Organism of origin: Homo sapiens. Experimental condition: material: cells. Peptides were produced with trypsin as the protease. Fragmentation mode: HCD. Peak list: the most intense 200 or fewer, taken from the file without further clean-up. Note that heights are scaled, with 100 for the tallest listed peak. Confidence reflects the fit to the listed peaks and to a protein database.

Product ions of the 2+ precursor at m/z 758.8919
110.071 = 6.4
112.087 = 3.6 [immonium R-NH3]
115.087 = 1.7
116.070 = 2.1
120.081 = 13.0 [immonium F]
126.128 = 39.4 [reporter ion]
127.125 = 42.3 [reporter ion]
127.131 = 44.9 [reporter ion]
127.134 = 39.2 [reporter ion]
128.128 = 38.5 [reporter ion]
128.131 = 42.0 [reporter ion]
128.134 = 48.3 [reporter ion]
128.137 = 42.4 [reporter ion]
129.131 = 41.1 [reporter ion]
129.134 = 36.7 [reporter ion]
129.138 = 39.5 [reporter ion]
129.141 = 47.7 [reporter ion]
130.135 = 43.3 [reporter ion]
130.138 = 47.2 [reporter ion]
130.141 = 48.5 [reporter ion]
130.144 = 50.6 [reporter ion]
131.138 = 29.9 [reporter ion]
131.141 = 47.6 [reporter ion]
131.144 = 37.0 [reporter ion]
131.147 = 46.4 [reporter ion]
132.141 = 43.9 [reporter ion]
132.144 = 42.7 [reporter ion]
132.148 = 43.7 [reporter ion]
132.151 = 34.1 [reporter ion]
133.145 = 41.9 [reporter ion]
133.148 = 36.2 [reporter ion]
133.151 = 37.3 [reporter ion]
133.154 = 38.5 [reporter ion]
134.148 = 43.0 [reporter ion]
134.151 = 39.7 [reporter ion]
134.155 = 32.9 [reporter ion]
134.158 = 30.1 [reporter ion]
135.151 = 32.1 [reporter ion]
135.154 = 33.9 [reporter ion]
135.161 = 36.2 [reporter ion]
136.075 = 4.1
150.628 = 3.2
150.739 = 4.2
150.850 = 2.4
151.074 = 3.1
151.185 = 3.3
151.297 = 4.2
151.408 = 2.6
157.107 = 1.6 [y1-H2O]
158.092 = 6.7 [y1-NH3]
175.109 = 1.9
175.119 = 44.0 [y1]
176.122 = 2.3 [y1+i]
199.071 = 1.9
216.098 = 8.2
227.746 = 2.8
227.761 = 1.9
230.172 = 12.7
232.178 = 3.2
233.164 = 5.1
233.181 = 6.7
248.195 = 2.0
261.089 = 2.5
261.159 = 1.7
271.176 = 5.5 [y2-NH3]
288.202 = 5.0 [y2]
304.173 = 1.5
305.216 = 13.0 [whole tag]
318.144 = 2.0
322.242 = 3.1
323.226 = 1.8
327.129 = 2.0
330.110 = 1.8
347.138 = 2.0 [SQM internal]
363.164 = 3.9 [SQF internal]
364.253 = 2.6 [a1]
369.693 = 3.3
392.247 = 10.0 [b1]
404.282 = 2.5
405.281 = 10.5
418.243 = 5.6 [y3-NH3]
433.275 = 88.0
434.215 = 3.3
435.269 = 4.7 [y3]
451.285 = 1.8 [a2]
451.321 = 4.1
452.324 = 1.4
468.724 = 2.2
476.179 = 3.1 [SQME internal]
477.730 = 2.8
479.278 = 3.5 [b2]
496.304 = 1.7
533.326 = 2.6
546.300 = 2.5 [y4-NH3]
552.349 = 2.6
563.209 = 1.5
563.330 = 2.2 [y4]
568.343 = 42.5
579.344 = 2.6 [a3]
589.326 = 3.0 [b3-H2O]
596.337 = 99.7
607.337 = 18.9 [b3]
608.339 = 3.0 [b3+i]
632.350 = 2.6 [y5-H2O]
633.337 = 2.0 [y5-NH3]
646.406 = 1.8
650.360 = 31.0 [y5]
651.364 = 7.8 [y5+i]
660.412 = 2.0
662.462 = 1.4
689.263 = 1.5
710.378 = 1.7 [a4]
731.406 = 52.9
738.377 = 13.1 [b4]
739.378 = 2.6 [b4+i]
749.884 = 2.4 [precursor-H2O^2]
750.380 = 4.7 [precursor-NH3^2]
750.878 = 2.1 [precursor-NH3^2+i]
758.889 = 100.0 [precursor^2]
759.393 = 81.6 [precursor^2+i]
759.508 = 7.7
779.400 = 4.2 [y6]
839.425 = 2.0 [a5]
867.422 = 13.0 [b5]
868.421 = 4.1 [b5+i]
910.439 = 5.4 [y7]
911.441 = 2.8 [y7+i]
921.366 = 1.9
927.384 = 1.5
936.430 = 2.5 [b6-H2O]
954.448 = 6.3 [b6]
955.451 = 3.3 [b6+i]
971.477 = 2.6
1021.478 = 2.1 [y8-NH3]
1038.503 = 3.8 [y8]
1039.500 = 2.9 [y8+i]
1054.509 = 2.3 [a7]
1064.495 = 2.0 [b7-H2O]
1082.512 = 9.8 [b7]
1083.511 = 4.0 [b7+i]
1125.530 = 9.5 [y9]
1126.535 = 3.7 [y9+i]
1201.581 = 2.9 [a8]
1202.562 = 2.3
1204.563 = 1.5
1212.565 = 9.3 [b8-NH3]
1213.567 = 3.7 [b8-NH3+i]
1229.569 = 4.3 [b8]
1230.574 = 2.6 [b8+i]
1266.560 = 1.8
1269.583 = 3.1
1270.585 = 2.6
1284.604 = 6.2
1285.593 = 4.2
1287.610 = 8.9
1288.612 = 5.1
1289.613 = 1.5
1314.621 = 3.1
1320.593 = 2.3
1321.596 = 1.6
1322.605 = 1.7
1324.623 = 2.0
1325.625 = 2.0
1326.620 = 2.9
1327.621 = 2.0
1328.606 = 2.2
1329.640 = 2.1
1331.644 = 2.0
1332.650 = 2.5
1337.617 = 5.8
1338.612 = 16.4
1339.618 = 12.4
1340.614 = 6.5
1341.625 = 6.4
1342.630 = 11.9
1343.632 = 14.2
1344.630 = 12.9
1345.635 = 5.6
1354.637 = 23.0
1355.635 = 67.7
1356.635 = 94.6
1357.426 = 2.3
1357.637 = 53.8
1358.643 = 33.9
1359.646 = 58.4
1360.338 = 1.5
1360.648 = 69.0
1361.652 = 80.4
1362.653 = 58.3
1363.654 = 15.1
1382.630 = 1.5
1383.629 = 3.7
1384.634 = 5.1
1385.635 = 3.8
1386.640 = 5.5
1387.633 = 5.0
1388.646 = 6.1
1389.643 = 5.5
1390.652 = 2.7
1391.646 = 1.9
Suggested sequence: (+304.21)-SSQMESQFLR [confident]
Mods: a TMTpro tag on the N-terminus
Share of listed intensity explained: 62%
Bond coverage: 9 of 9
Species: Homo sapiens
Residues the ladder does not order: none